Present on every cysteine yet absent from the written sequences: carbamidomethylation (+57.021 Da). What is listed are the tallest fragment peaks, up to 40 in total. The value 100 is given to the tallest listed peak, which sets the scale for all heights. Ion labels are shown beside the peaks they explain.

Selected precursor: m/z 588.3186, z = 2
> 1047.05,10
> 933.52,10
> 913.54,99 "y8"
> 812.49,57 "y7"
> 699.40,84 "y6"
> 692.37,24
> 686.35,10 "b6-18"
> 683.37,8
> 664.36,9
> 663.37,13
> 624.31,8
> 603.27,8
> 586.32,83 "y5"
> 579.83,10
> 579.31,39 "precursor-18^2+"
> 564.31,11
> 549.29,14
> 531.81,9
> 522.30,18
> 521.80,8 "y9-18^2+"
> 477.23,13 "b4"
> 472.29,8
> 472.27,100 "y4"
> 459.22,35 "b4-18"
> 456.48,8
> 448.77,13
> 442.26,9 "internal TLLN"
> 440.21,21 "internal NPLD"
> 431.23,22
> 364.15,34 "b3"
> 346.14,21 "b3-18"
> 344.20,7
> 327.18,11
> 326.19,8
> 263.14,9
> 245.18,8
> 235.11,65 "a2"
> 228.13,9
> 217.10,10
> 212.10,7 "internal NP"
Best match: DFTLLNPLDK
Probability correct: 0.99
Formula: C54H86N12O17 | Calculated mass: 1174.6234 Da | Precursor mass error: -0.6 ppm | Bonds covered: 5 of 9 | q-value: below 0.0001

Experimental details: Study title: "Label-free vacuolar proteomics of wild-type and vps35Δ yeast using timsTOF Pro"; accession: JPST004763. The sample was taken from Saccharomyces cerevisiae. Sample conditions: strain: BY4741; material: isolated vacuoles; genotype: vps35 deletion; time: stationary phase. The proteins were cleaved with trypsin. Data acquired on timsTOF Pro.